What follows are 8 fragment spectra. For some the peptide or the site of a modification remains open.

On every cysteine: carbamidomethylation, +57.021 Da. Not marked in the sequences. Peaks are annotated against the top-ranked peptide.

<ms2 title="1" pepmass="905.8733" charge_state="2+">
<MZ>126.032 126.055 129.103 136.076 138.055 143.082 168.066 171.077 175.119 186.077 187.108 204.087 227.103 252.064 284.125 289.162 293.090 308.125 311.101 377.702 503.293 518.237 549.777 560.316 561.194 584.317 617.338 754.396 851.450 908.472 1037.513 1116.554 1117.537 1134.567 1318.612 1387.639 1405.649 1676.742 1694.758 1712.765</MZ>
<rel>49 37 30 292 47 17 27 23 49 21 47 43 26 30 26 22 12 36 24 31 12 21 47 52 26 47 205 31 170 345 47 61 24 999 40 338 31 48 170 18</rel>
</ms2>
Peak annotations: 136.076 = Y immonium, 175.119 = y1, 227.103 = internal-PE, 284.125 = internal-PEG, 289.162 = y2, 308.125 = b3, 503.293 = y4, 518.237 = internal-PEGPH, 560.316 = y5, 617.338 = y6, 754.396 = y7, 851.450 = y8, 908.472 = y9, 1037.513 = y10, 1116.554 = y11-18, 1117.537 = y11-17, 1134.567 = y11, 1318.612 = y13-98, 1405.649 = y14-98
Leading candidate: SGYSS(+79.97)DPEGPHGGTLNR (likely, 65%) / SGYS(+79.97)SDPEGPHGGTLNR (long shot, 30%)
Too few site-determining ions to place the modification firmly.

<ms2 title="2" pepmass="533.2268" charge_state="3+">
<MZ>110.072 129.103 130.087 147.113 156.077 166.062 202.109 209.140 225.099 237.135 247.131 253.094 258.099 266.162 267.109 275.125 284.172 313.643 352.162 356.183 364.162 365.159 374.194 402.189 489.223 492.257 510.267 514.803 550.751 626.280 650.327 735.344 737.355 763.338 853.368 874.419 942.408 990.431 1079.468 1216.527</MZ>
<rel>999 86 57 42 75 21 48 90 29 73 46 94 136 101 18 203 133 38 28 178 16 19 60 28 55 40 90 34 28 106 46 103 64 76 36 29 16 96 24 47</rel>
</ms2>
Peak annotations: 110.072 = H immonium, 129.103 = y1-18, 130.087 = y1-17, 147.113 = y1, 209.140 = internal-HV-28, 225.099 = internal-HS, 237.135 = internal-HV, 247.131 = a2, 253.094 = internal-HD, 266.162 = y2-18, 267.109 = internal-EH, 275.125 = b2, 284.172 = y2, 313.643 = b5^2+, 352.162 = internal-VHD, 356.183 = b3-18, 364.162 = internal-PEH, 374.194 = b3, 489.223 = internal-HVHD, 492.257 = y4-18, 510.267 = y4, 626.280 = b5, 650.327 = y6-98, 735.344 = a6, 737.355 = y7-98, 763.338 = b6, 874.419 = y8-98, 990.431 = b9-98, 1216.527 = b11-98
Leading candidate: HHVHDHSAS(+79.97)PEHK (very likely, 95%)

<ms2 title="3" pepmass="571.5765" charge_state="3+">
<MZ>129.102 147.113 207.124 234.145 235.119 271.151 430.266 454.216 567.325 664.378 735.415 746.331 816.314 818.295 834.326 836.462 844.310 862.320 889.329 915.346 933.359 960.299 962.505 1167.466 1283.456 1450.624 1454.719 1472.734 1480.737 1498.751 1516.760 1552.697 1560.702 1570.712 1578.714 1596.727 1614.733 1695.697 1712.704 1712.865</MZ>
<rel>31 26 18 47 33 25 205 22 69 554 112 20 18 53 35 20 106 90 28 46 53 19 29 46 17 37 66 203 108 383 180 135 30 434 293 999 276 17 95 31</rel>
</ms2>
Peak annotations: 129.102 = y1-18, 147.113 = y1, 207.124 = y4-17^2+, 234.145 = y2, 271.151 = b2, 430.266 = y4, 454.216 = b4-98, 567.325 = y5, 664.378 = y6, 735.415 = y7, 836.462 = y8, 960.299 = b8-18, 962.505 = y10-98, 1283.456 = b11, 1712.704 = precursor
Leading candidate: RNS(+79.97)NTS(+79.97)GTAPHPVSK (likely, 65%) / RNS(+79.97)NT(+79.97)SGTAPHPVSK (long shot, 20%) / RNSNT(+79.97)S(+79.97)GTAPHPVSK (long shot, 10%)
Too few site-determining ions to place the modification firmly.

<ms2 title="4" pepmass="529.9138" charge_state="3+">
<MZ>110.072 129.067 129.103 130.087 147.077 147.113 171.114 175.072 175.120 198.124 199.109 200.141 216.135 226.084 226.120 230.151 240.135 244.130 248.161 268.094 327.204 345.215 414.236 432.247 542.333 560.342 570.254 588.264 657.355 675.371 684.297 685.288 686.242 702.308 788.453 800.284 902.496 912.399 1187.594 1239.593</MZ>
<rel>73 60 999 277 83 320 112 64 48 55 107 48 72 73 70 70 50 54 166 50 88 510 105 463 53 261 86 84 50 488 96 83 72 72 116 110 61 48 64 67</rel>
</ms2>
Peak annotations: 129.103 = y1-18, 130.087 = y1-17, 147.077 = internal-SS-28, 147.113 = y1, 175.072 = internal-SS, 198.124 = b2-18, 199.109 = b2-17, 216.135 = b2, 230.151 = y2-18, 244.130 = internal-DK, 248.161 = y2, 327.204 = y3-18, 345.215 = y3, 414.236 = y4-18, 432.247 = y4, 542.333 = y5-18, 560.342 = y5, 588.264 = b6-98, 657.355 = y6-18, 675.371 = y6, 686.242 = b6, 702.308 = b7-98, 788.453 = y7, 800.284 = b7, 902.496 = y8, 1187.594 = y11-98
Leading candidate: KSSS(+79.97)TDNLDKSPTK (toss-up, 45%) / KSS(+79.97)STDNLDKSPTK (long shot, 35%) / KSSST(+79.97)DNLDKSPTK (long shot, 15%)
Too few site-determining ions to place the modification firmly.

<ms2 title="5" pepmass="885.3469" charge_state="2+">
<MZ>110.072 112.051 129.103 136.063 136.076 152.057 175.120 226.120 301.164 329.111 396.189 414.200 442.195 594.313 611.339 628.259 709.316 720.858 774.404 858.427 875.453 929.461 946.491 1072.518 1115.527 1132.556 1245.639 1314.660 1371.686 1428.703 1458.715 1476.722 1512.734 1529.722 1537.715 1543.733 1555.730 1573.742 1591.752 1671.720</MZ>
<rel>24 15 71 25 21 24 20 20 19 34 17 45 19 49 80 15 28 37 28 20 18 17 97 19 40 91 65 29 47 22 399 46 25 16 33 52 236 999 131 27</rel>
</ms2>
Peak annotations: 136.076 = Y immonium, 175.120 = y1, 301.164 = y3-98, 329.111 = b4-98, 442.195 = b5-98, 611.339 = y6-98, 628.259 = b7-98, 709.316 = y6, 774.404 = y7-98, 875.453 = y8-98, 946.491 = y9-98, 1132.556 = y11-98, 1245.639 = y12-98
Leading candidate: DS(+79.97)GSIGEATYPGRGS(+79.97)R (toss-up, 60%) / DSGS(+79.97)IGEATYPGRGS(+79.97)R (toss-up, 40%)
Too few site-determining ions to place the modification firmly.

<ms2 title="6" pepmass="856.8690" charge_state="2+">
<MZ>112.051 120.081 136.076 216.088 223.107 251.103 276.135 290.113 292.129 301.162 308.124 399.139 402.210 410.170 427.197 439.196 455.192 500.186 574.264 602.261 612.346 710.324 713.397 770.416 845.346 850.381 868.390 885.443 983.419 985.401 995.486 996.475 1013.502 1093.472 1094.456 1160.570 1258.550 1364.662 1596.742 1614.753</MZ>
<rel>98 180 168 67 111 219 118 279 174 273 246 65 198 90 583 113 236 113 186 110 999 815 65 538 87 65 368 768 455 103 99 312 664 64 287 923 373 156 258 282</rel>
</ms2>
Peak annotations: 120.081 = F immonium, 136.076 = Y immonium, 223.107 = a2, 251.103 = b2, 276.135 = internal-FQ, 290.113 = b3-18, 292.129 = internal-SGF, 301.162 = y3-98, 308.124 = b3, 399.139 = y3, 402.210 = y4-98, 427.197 = a4, 439.196 = internal-SGFF, 455.192 = b4, 500.186 = y4, 574.264 = a5, 602.261 = b5, 612.346 = y6-98, 710.324 = y6, 713.397 = y7-98, 770.416 = y8-98, 845.346 = b7, 850.381 = y8-18, 868.390 = y8, 885.443 = y9-98, 983.419 = y9, 985.401 = b9-18, 1013.502 = y10-98, 1093.472 = y10-18, 1094.456 = y10-17, 1160.570 = y11-98, 1258.550 = y11, 1364.662 = y13-98
Leading candidate: YSGFFQDGTPLTGS(+79.97)R (near certain, 99%)

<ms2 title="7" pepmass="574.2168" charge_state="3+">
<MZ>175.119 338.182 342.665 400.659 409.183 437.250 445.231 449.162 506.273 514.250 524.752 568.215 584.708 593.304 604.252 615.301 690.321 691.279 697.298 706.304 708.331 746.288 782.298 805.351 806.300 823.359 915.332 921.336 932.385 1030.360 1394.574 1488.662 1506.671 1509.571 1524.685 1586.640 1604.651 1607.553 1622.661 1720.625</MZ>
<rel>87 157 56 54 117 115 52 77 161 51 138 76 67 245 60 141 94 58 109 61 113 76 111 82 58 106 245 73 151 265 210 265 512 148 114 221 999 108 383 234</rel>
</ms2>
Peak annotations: 175.119 = y1, 338.182 = y2, 400.659 = b7^2+, 409.183 = b8-98^2+, 437.250 = y3, 445.231 = b4, 449.162 = b8-18^2+, 506.273 = y4-98, 514.250 = b5-98, 568.215 = precursor-18^3+, 593.304 = y5-98, 604.252 = y4, 615.301 = b6-98, 691.279 = y5, 708.331 = y6-98, 782.298 = b7-18, 806.300 = y6, 823.359 = y7-98, 915.332 = b8, 921.336 = y7, 932.385 = b9-98, 1030.360 = b9, 1509.571 = y13-98, 1607.553 = y13, 1720.625 = precursor
Leading candidate: IGHHS(+79.97)TSDDSS(+79.97)VYR (likely, 75%) / IGHHSTS(+79.97)DDSS(+79.97)VYR (long shot, 15%) / IGHHST(+79.97)SDDSS(+79.97)VYR (long shot, 5%)
Too few site-determining ions to place the modification firmly.

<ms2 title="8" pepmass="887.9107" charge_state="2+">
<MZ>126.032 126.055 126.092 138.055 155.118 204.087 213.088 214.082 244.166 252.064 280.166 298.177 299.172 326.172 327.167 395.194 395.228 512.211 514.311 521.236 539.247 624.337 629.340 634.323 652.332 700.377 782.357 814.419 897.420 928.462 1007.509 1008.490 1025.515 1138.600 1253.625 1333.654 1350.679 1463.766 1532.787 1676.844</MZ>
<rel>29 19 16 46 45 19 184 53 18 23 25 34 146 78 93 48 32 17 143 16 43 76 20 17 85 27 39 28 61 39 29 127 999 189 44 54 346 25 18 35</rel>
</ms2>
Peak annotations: 213.088 = internal-PD, 214.082 = b3-98, 244.166 = y2, 326.172 = internal-LPD, 327.167 = b4-98, 512.211 = internal-PNNAD, 514.311 = y4, 539.247 = b6-98, 629.340 = y5, 652.332 = b7-98, 700.377 = y6, 814.419 = y7, 928.462 = y8, 1007.509 = y9-18, 1008.490 = y9-17, 1025.515 = y9, 1138.600 = y10, 1253.625 = y11, 1333.654 = y12-17, 1350.679 = y12, 1463.766 = y13, 1532.787 = y14-98
Leading candidate: SGS(+79.97)LPDIPNNADNRPK (toss-up, 50%) / S(+79.97)GSLPDIPNNADNRPK (toss-up, 45%)
Too few site-determining ions to place the modification firmly.

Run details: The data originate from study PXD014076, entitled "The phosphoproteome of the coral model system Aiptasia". Species sampled: Exaiptasia diaphana. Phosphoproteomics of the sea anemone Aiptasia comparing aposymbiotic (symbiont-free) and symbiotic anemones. The proteins had been digested by trypsin. Fragment m/z values are singly charged equivalents where a charge could be assigned, and as recorded otherwise.